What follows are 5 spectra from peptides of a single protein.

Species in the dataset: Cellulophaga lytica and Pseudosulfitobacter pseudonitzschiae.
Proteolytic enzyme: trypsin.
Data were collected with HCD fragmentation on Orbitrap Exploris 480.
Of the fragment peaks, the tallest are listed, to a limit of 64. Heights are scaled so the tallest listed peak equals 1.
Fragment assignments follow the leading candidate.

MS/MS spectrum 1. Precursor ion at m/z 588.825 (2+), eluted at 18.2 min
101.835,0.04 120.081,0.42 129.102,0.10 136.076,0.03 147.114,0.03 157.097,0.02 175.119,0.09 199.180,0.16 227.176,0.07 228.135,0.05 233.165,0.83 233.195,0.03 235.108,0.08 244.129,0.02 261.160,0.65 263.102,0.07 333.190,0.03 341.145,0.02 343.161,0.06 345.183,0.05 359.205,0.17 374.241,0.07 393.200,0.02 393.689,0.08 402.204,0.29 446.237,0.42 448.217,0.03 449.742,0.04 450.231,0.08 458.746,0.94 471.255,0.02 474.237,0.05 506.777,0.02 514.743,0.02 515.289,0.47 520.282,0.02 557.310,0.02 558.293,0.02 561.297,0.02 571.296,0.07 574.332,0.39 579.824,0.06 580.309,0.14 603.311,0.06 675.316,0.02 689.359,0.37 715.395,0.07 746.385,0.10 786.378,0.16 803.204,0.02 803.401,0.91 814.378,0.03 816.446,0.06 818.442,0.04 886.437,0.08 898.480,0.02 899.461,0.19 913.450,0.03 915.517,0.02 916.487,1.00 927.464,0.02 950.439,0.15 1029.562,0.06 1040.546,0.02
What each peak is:
m/z 175.119: y1
m/z 359.205: y3
m/z 446.237: y4
m/z 574.332: y5
m/z 689.359: y6
m/z 345.183: y6^2+
m/z 803.401: y7
m/z 402.204: y7^2+
m/z 916.487: y8
m/z 458.746: y8^2+
m/z 1029.562: y9
m/z 515.289: y9^2+
m/z 261.160: b2
m/z 374.241: b3
m/z 603.311: b5
m/z 818.442: b7
m/z 557.310: y5-NH3
m/z 786.378: y7-NH3
m/z 393.200: y7-H2O^2+
m/z 393.689: y7-NH3^2+
m/z 899.461: y8-NH3
m/z 450.231: y8-NH3^2+
m/z 506.777: y9-NH3^2+
m/z 449.742: b8-NH3^2+
m/z 233.165: a2
m/z 580.309: precursor-NH3^2+
m/z 228.135: LN internal
m/z 244.129: DK internal
m/z 343.161: LND internal
m/z 471.255: LNDK internal
m/z 120.081: imm F
Putative peptide: FLLNDKSPSR 99%
Another precursor seems to contribute: IIGM[+15.9949]GGALDSAR [z=2] - b2 227.176, y3 333.190, y4 448.217, y5 561.297, y8 746.385, y10 950.439

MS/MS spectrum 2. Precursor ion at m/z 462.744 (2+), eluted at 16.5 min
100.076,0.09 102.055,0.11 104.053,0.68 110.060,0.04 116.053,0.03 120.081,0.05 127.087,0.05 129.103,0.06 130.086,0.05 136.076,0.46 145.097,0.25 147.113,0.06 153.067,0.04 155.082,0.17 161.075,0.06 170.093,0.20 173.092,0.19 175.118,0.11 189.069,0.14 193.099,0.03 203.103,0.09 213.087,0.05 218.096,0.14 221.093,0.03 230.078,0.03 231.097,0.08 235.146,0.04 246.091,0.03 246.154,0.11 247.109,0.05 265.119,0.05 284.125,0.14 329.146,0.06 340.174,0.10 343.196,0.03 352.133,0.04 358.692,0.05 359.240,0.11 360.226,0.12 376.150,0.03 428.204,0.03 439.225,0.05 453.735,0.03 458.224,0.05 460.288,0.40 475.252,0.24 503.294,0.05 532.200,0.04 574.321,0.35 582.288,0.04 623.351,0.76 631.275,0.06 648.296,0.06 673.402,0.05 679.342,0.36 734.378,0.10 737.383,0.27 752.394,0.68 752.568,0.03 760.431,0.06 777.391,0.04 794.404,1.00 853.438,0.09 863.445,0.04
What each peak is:
m/z 175.118: y1
m/z 246.154: y2
m/z 359.240: y3
m/z 460.288: y4
m/z 623.351: y5
m/z 752.394: y6
m/z 853.438: y7
m/z 173.092: b2
m/z 734.378: y6-H2O
m/z 155.082: b2-H2O
m/z 284.125: b3-H2O
m/z 145.097: a2
m/z 453.735: precursor-H2O^2+
m/z 203.103: TE-CO internal
m/z 213.087: TE-H2O internal
m/z 231.097: TE internal
m/z 247.109: YT-H2O internal
m/z 265.119: YT internal
m/z 102.055: imm E
m/z 136.076: imm Y
Putative peptide: ATEYTLAR 99%
Another precursor seems to contribute: MGYVDNVK [z=2] - y1 147.113, b2 189.069, b3 352.133, y3 360.226, y4 475.252, y5 574.321, y6 737.383, y7 794.404

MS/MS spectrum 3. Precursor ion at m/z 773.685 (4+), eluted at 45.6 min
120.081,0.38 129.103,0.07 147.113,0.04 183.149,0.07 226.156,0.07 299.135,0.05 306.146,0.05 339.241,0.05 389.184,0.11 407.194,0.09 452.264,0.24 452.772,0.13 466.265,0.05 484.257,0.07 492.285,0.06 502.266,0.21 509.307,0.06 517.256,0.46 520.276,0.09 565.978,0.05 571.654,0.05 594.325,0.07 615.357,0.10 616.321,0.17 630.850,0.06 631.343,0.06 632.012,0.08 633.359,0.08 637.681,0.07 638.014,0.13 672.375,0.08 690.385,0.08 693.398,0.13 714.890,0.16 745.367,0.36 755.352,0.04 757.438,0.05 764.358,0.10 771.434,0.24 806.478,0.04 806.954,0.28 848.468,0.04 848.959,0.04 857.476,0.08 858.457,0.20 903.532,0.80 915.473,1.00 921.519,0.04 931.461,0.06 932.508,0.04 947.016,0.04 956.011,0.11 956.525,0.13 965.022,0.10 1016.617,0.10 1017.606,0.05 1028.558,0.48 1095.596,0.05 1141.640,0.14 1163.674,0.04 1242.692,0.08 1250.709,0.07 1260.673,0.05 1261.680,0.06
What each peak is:
m/z 147.113: y1
m/z 466.265: y4
m/z 594.325: y5
m/z 693.398: y6
m/z 806.478: y7
m/z 903.532: y8
m/z 452.264: y8^2+
m/z 1016.617: y9
m/z 1163.674: y10
m/z 1250.709: y11
m/z 226.156: b2
m/z 339.241: b3
m/z 1260.673: b11
m/z 630.850: b11^2+
m/z 714.890: b13^2+
m/z 771.434: b14^2+
m/z 806.954: b15^2+
m/z 857.476: b16^2+
m/z 965.022: b18^2+
m/z 129.103: y1-H2O
m/z 848.468: b16-H2O^2+
m/z 848.959: b16-NH3^2+
m/z 956.011: b18-H2O^2+
m/z 509.307: PIVQA internal
m/z 120.081: imm F
m/z 1261.680: b11 M+1
Putative peptide: PKIIYTKTDEAPALATQSFLPIVQAFTK 99%
Another precursor seems to contribute: SAFTLLGIEVPNRM [z=2] - b3 306.146, b4 407.194, y4 517.256, b5 520.276, y5 616.321, b6 633.359, b7 690.385, y6 745.367, y7 858.457, y8 915.473, b9 932.508, y9 1028.558, y10 1141.640, y11 1242.692

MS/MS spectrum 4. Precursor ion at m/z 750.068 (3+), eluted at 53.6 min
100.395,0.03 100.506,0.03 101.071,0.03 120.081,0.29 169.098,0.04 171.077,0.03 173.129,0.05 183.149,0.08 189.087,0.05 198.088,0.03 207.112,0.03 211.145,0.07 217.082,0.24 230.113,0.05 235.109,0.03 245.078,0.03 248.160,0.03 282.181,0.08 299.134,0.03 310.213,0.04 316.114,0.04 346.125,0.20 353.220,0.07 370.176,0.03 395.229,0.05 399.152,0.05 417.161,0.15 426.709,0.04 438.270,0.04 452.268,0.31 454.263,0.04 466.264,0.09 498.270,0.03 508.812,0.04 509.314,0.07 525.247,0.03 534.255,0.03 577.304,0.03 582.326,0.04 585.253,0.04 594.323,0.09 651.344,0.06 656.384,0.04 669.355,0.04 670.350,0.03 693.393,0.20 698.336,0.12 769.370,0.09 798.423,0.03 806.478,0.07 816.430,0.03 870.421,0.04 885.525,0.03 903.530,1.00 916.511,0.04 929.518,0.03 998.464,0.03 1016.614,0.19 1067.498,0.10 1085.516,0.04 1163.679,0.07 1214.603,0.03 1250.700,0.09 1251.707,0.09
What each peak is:
m/z 248.160: y2
m/z 395.229: y3
m/z 466.264: y4
m/z 594.323: y5
m/z 693.393: y6
m/z 806.478: y7
m/z 903.530: y8
m/z 452.268: y8^2+
m/z 1016.614: y9
m/z 508.812: y9^2+
m/z 1163.679: y10
m/z 1250.700: y11
m/z 916.511: y17^2+
m/z 217.082: b2
m/z 346.125: b3
m/z 417.161: b4
m/z 585.253: b6
m/z 698.336: b7
m/z 769.370: b8
m/z 870.421: b9
m/z 998.464: b10
m/z 1085.516: b11
m/z 577.304: y5-NH3
m/z 885.525: y8-H2O
m/z 399.152: b4-H2O
m/z 1067.498: b11-H2O
m/z 189.087: a2
m/z 169.098: AP internal
m/z 183.149: LP-CO internal
m/z 207.112: SF-CO internal
m/z 211.145: LP internal
m/z 230.113: TQ internal
m/z 235.109: SF internal
m/z 245.078: DE internal
m/z 282.181: PAL internal
m/z 310.213: PIV internal
m/z 316.114: DEA internal
m/z 353.220: APAL internal
m/z 438.270: PIVQ internal
m/z 454.263: PALAT internal
m/z 582.326: PALATQ internal
m/z 101.071: imm Q
m/z 120.081: imm F
m/z 1251.707: y11 M+1
Putative peptide: TDEAPALATQSFLPIVQAFTK 99%

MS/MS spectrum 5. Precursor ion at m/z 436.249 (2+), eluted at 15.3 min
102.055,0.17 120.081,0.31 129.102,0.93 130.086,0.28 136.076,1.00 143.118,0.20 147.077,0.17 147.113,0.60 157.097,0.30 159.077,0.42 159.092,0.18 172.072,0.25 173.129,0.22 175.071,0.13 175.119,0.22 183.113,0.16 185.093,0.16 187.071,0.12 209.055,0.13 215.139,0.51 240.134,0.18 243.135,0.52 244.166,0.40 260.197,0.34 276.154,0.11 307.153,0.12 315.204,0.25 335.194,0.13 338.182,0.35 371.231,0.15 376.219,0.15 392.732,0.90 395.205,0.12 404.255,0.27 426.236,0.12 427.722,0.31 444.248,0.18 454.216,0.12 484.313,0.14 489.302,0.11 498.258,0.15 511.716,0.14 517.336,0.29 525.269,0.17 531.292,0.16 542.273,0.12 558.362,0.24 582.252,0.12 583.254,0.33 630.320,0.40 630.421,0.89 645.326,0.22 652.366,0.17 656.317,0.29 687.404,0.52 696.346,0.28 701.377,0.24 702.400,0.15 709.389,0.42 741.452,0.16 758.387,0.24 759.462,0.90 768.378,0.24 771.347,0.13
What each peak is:
m/z 147.113: y1
m/z 260.197: y2
m/z 244.166: y4^2+
m/z 558.362: y5
m/z 687.404: y6
m/z 392.732: y7^2+
m/z 185.093: b2
m/z 129.102: y1-H2O
m/z 130.086: y1-NH3
m/z 157.097: a2
m/z 525.269: PEANI internal
m/z 102.055: imm E
Putative peptide: SPEANIIK 99%
Another precursor seems to contribute: YGYITQK [z=2] - y3 376.219, y4 489.302, y5 652.366, y6 709.389

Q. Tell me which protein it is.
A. Isocitrate dehydrogenase [NADP] (Celly_0015, F0RFA8, Cellulophaga lytica).

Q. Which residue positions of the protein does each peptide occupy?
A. PKIIYTKTDEAPALATQSFLPIVQAFTK (2-29), TDEAPALATQSFLPIVQAFTK (9-29), SPEANIIK (73-80), ATEYTLAR (520-527), FLLNDKSPSR (636-645).

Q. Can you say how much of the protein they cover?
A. The protein has 736 residues and they cover 54 of them (7%).